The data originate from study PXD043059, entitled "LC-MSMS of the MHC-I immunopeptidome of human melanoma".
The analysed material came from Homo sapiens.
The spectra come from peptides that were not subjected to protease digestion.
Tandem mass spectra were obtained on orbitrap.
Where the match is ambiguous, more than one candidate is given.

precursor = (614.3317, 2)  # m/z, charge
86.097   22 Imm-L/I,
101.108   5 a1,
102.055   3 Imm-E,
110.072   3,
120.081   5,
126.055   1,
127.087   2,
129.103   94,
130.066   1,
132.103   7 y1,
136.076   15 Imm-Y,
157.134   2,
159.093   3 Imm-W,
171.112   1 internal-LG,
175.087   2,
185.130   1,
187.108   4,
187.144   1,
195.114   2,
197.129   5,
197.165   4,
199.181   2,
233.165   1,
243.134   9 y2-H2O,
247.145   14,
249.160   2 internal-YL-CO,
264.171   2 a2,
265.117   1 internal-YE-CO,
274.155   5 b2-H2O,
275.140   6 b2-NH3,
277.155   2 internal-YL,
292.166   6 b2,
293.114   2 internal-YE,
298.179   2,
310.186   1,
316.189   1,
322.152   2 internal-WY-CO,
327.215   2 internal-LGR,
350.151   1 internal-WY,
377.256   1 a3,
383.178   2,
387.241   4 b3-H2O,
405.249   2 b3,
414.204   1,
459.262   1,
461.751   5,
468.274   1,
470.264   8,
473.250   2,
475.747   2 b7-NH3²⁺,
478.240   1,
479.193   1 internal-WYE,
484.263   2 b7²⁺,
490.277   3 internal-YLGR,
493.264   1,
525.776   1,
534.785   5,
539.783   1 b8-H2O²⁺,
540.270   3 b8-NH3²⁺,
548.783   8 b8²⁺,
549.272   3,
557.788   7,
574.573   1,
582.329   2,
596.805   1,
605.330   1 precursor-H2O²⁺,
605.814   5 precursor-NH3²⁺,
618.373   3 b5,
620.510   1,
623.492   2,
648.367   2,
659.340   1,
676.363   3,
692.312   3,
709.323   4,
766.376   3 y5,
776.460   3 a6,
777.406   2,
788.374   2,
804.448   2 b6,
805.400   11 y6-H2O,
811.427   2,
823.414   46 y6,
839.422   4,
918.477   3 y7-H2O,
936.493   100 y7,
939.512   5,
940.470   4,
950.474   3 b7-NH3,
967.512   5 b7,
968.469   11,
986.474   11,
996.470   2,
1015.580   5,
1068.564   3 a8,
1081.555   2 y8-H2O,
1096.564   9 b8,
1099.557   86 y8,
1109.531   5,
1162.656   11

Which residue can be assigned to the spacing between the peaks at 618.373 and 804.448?
The spacing comes out at 186.075. That corresponds to tryptophan (W), residue mass 186.079.

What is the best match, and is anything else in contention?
{"KYLGRWYEI": "99%"}

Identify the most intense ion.
It is y7 at m/z 936.493: the last 7 residues (LGRWYEI), charge 1+.